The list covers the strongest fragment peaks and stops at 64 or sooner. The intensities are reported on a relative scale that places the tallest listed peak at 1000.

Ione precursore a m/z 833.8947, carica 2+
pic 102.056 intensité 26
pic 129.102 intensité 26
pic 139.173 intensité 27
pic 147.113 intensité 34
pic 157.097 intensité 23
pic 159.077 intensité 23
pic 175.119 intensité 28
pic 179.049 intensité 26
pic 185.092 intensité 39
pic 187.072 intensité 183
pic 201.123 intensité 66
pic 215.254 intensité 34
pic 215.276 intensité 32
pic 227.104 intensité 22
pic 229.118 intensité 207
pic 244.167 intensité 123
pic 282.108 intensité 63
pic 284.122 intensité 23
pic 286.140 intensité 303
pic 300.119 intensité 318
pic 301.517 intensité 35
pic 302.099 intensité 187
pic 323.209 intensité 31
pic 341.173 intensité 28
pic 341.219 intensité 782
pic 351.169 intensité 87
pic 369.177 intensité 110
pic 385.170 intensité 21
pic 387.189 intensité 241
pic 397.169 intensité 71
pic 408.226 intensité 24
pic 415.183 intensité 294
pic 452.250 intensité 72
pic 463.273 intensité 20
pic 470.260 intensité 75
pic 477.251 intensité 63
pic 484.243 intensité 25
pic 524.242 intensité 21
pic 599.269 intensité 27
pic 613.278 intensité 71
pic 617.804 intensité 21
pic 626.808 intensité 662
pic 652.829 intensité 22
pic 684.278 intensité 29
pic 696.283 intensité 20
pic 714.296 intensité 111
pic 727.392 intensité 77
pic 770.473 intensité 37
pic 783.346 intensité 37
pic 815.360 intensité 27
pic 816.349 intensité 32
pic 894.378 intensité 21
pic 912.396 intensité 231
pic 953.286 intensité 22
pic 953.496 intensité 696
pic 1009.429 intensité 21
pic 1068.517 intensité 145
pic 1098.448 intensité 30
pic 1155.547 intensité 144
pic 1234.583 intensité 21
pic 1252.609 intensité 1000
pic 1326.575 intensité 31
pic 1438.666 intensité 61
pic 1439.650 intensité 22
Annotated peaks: y1 +K at 147.113, y2 +P at 244.167, y3 +P at 341.219, y4 +E at 470.260, y7 +SAV at 727.392, y9 +PE at 953.496, y9^2 at 477.251, y10 +D at 1068.517, y11 +S at 1155.547, y12 +P at 1252.609, y12^2 at 626.808, y14 +GE at 1438.666, b2 +LN[+0.9840] at 229.118, b3 +G at 286.140, b4 +E at 415.183, b6 +PS at 599.269, b7 +D at 714.296, b11 at 1098.448, b13 +VE at 1326.575, y1-18 at 129.102, y3-18 at 323.209, y4-18 at 452.250, y12-18 at 1234.583, y12-18^2 at 617.804, b4-18 at 397.169, b7-18 at 696.283, a2 at 201.123, a4 at 387.189, PS-28 internal at 157.097, SA internal at 159.077, PS internal at 185.092, GE internal at 187.072, EP internal at 227.104, PSD-18 internal at 282.108, GEP internal at 284.122, PSD internal at 300.119, N[+0.9840]GE internal at 302.099, PESA internal at 385.170, PESAV internal at 484.243, immonium E at 102.056
Likeliest peptide: LN[+0.9840]GEPSDPESAVEPPK
Chance of being right: 98%
Calculated mass: 1665.7734 Da
Mass error: +0.9 ppm
Residues the ladder does not order: L1-N2, P8-E9, S10-A11

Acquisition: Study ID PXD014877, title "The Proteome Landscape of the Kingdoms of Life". Experimental condition: organism: Gallus gallus; fraction: high-pH fraction 7. Enzyme: trypsin. Fragmentation by HCD; spectra measured on Q Exactive.